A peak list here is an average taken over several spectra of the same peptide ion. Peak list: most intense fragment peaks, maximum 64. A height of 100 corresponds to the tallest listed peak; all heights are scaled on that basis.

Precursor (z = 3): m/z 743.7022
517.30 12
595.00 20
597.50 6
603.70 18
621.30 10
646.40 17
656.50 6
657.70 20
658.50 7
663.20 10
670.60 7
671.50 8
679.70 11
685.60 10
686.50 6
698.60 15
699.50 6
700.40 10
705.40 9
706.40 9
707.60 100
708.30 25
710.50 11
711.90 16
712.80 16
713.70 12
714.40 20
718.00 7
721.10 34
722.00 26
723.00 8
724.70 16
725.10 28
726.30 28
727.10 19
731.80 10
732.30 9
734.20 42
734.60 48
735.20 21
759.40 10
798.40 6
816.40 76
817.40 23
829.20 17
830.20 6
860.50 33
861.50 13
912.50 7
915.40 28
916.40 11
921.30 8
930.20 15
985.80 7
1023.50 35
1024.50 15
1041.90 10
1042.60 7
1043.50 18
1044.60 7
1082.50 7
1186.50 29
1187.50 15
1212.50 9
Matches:
* [+42.0106]-AEQSDKDVKYYTLEEIQK: 99%
Modified residues: acetylation on the N-terminus; Formula: C98H153N23O36; Calculated mass: 2228.0849 Da; Share of listed intensity explained: 47%; Source protein: Cytochrome b5 (Cyb5a, P00173); Protein positions: 2-19; Taxon: Rattus norvegicus; Order not shown by the fragments: A1-Q3, S4-D5, K6-D7, E15-Q17
Identified fragments:
517.30 12 y4
595.00 20 ?
597.50 6 ?
603.70 18 b10^2
621.30 10 ?
646.40 17 y5
656.50 6 ?
657.70 20 ?
658.50 7 ?
663.20 10 ?
670.60 7 ?
671.50 8 ?
679.70 11 ?
685.60 10 b11^2
686.50 6 ?
698.60 15 ?
699.50 6 ?
700.40 10 ?
705.40 9 ?
706.40 9 ?
707.60 100 y11^2
708.30 25 ?
710.50 11 ?
711.90 16 ?
712.80 16 ?
713.70 12 ?
714.40 20 ?
718.00 7 ?
721.10 34 ?
722.00 26 ?
723.00 8 ?
724.70 16 ?
725.10 28 ?
726.30 28 ?
727.10 19 ?
731.80 10 ?
732.30 9 ?
734.20 42 ?
734.60 48 ?
735.20 21 ?
759.40 10 y6
798.40 6 b7-H2O
816.40 76 b7
817.40 23 b7+i
829.20 17 y13^2
830.20 6 ?
860.50 33 y7
861.50 13 y7+i
912.50 7 b15-H2O^2
915.40 28 b8
916.40 11 b8+i
921.30 8 ?
930.20 15 y15^2
985.80 7 ?
1023.50 35 y8
1024.50 15 y8+i
1041.90 10 b17^2
1042.60 7 ?
1043.50 18 b9
1044.60 7 b9+i
1082.50 7 ?
1186.50 29 y9
1187.50 15 y9+i
1212.50 9 ?

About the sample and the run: The origin of the sample is Rattus norvegicus. Fragment ions were generated by CID. MS2 resolution: low (0.5 m/z tolerance).